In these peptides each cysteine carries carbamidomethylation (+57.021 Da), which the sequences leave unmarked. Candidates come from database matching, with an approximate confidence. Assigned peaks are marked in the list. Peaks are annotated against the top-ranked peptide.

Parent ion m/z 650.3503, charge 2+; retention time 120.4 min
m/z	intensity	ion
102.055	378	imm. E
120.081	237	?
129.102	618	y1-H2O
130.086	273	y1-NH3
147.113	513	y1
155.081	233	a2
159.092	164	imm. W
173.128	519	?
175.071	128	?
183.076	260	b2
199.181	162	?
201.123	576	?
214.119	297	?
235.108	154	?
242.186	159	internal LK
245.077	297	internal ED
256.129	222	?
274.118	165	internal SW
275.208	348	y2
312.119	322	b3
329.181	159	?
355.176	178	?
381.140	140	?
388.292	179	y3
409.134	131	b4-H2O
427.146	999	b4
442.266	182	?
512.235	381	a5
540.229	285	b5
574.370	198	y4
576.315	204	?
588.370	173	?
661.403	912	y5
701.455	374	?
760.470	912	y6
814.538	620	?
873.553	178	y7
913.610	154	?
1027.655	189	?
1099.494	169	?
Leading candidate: [-17.0265]-QAEDIVSWLKK
Assignment confidence: 99%
PTMs: cyclisation to pyroglutamate on the N-terminus
Chemical formula: C60H94N14O18
Theoretical neutral mass: 1298.6871 Da
Intensity explained: 62%
Cleavages seen: 9 of 10
Neutral mass: 1298.686 Da
Residues the ladder does not order: Q1-A2
Likely also present: SSVNVLLTNLIK, 2+, precursor 650.89. Ions: 175.071 b2, 588.370 y5, 701.455 y6, 814.538 y7, 913.610 y8, 1027.655 y9

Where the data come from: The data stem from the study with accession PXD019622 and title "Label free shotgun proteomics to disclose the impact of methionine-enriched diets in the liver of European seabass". This sample is of Dicentrarchus labrax origin. Protein digestion was performed with trypsin. The data come from Q Exactive.